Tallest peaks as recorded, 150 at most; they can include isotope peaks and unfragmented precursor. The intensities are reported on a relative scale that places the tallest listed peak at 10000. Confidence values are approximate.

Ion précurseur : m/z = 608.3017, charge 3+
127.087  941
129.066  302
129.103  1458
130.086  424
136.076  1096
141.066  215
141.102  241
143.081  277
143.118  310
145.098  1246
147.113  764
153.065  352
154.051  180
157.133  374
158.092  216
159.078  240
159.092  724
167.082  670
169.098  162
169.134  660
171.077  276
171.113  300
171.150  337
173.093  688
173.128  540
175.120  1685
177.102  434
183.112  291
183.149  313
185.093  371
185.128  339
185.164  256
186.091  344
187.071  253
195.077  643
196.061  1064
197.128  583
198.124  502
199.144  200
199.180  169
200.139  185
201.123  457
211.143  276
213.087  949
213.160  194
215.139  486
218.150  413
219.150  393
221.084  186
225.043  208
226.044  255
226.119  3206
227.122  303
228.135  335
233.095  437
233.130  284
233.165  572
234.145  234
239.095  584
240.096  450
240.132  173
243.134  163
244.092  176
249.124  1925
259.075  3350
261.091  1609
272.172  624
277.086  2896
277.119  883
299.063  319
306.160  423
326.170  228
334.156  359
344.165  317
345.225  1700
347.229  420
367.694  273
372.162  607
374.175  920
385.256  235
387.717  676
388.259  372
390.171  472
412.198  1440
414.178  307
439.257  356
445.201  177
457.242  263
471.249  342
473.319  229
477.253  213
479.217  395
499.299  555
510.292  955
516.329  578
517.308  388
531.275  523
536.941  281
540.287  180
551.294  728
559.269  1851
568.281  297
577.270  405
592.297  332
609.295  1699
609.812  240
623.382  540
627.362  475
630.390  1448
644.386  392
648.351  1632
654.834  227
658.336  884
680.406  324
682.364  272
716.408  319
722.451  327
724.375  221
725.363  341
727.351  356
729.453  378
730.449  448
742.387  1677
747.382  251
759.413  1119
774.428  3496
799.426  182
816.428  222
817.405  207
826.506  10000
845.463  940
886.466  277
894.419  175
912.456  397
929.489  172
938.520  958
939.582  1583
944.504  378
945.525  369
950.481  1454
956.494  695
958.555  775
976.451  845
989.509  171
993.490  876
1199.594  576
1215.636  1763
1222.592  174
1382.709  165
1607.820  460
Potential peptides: {"ATPQWFVSM(+15.99)DQK(+43.01)GLR": "weak, 40%", "something else": "weak, 60%"}
Neutral mass: 1821.883 Da
Peak identities: 145.098 -> a2; 158.092 -> y1-NH3; 159.092 -> imm W; 173.093 -> b2; 175.120 -> y1; 345.225 -> y3; 499.299 -> y4-NH3; 516.329 -> y4; 627.362 -> y5-NH3; 644.386 -> y5; 742.387 -> y6-NH3; 759.413 -> y6; 929.489 -> y8-CH4SO; 976.451 -> y8-NH3; 993.490 -> y8; 1222.592 -> y10-NH3

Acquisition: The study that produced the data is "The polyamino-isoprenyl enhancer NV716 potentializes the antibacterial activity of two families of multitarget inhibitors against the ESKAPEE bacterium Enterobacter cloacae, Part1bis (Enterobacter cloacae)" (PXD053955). Sampled organism(s): Enterobacter cloacae. Experimental condition: strain: ATCC 23355; material: cell lysate; extract: streptavidin enrichment of click-labelled proteins. The digestion used trypsin. Which instrument? Q Exactive Plus. The peak lists were processed by MaxQuant, which moves fragments of known charge to their 1+ m/z.